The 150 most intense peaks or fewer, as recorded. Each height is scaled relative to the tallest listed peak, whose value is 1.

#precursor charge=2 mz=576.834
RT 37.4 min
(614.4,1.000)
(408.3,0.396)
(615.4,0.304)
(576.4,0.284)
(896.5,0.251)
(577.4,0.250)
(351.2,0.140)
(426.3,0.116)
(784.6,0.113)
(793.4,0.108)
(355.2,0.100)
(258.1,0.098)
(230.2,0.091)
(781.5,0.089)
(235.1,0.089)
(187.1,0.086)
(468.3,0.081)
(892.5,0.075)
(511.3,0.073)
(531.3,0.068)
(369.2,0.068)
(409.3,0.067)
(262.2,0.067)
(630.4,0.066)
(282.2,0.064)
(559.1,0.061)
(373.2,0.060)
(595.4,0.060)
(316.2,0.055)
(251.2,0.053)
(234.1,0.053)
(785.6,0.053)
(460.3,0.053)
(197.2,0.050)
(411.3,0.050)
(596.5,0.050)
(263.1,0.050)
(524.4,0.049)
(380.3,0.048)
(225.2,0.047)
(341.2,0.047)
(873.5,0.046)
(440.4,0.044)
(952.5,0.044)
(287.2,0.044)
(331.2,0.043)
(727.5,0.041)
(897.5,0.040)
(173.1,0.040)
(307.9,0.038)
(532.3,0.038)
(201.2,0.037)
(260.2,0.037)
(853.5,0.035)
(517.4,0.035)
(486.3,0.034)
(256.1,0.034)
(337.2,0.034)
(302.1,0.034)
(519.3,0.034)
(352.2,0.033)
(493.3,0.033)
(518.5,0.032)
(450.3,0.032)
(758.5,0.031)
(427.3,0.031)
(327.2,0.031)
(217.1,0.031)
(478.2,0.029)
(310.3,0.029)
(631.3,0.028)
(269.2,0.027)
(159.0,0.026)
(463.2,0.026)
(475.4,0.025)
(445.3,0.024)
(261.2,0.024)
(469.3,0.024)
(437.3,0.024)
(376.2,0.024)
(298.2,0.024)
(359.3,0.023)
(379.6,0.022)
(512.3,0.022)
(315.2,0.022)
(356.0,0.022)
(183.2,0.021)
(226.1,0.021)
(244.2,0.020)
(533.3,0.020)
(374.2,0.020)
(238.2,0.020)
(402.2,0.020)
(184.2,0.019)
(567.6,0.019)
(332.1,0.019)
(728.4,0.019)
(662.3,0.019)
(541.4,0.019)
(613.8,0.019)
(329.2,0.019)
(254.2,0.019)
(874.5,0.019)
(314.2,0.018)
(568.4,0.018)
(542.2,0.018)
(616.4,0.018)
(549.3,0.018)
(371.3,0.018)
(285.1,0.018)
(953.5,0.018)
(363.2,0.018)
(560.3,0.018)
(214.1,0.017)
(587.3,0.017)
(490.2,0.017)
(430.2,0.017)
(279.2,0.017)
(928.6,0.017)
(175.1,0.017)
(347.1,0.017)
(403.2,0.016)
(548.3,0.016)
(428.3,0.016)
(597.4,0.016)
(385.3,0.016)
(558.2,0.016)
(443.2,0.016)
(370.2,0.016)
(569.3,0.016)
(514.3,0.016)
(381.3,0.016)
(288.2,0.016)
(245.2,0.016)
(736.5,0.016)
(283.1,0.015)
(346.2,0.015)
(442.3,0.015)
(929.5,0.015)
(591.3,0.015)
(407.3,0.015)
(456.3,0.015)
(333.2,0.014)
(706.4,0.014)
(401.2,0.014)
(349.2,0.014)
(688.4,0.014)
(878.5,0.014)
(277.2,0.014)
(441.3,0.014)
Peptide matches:
* [Gln->pyro-Glu]-QIGSGIPGTVLK, almost certain, 99%
Elemental formula: C52H89N13O16; Calculated monoisotopic mass: 1151.6550 Da; Observed mass: 1151.653 Da; Order not shown by the fragments: Q1-I2, L11-K12
Peaks accounted for: 197.2 = a2; 225.2 = b2; 260.2 = y2; 282.2 = b3; 351.2 = b4-H2O; 359.3 = y3; 369.2 = b4; 370.2 = b4 iso1; 408.3 = b5-H2O; 426.3 = b5; 427.3 = b5 iso1; 460.3 = y4; 517.4 = y5; 614.4 = y6; 615.4 = y6 iso1; 727.5 = y7; 728.4 = y7 iso1; 784.6 = y8; 785.6 = y8 iso1

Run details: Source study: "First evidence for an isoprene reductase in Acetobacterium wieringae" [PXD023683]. Sample details: organism: enrichment culture (Acetobacterium wieringae and Comamonas sp.); material: cells; medium: H2/bicarbonate minimal medium; treatment: no isoprene; time: 10 days. Digestion enzyme: trypsin. MS/MS on Orbitrap Fusion Lumos, fragmentation by HCD. Fragments were measured at unit resolution, so match them within 0.5 m/z.